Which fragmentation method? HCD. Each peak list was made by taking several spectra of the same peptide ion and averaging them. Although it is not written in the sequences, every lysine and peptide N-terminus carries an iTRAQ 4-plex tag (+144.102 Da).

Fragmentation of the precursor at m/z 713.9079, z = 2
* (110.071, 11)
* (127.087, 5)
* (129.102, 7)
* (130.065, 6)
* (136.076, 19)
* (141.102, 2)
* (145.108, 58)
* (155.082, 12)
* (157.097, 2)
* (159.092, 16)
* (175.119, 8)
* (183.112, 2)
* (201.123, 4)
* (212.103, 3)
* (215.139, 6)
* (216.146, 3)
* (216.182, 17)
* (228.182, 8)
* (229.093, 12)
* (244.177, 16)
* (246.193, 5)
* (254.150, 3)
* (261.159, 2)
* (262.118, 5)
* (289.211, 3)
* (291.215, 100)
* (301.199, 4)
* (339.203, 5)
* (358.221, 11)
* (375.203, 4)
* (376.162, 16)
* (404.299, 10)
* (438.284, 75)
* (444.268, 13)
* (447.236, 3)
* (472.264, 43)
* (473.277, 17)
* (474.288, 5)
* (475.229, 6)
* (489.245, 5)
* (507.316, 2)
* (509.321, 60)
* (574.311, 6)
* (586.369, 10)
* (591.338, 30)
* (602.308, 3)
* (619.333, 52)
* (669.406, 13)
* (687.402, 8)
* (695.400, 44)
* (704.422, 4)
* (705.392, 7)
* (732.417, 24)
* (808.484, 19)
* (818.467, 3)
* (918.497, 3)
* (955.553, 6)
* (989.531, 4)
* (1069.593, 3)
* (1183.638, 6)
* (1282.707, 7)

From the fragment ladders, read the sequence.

The precursor's neutral mass is 1425.801 Da, given m/z 713.9079 and charge 2+.

The y ions, taken from the C-terminus, build up from water plus a proton (19.018):
y1 291.215: +272.197 = K(+144.10)
y2 438.284: +147.069 = F
y3 509.321: +71.037 = A
y4 695.400: +186.079 = W
y5 808.484: +113.084 = L/I
y6 955.553: +147.069 = F
y7 1069.593: +114.040 = N
y8 1183.638: +114.045 = N
What is left from the last y ion to MH+: 243.17 = V with the terminal +144.10

b series, N-terminal end first, starting from the mass of a proton (1.007):
b1 244.177: +243.170 = V with the terminal +144.10
b2 358.221: +114.044 = N
b3 472.264: +114.043 = N
b4 619.333: +147.069 = F
b5 732.417: +113.084 = L/I
b6 918.497: +186.080 = W
b7 989.531: +71.034 = A
From the final b ion to the full peptide (MH+, water subtracted): 419.27 = a gap (could be F + K(+144.10), in either order)

Peptide: VNNFLWAFK | calculated mass: 1425.801 Da. These steps cannot tell L from I.

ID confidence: 0.99
Peak assignments:
  291.22 y1
  438.28 y2
  509.32 y3
  145.11 intact tag
  619.33 b4
  695.40 y4
  472.26 b3
  591.34 a4
  732.42 b5
  808.48 y5
  216.18 a1
  244.18 b1
  159.09 immonium W
  376.16 internal NNF
  444.27 a3
  229.09 internal NN
  358.22 b2
  705.39 precursor-NH3++
  1183.64 y8
  955.55 y6
  489.25 internal NNFL
  262.12 internal NF
  375.20 internal NFL
  989.53 b7
  704.42 a5
  447.24 internal FLW
  918.50 b6
  602.31 b4-NH3
  1069.59 y7
  261.16 internal FL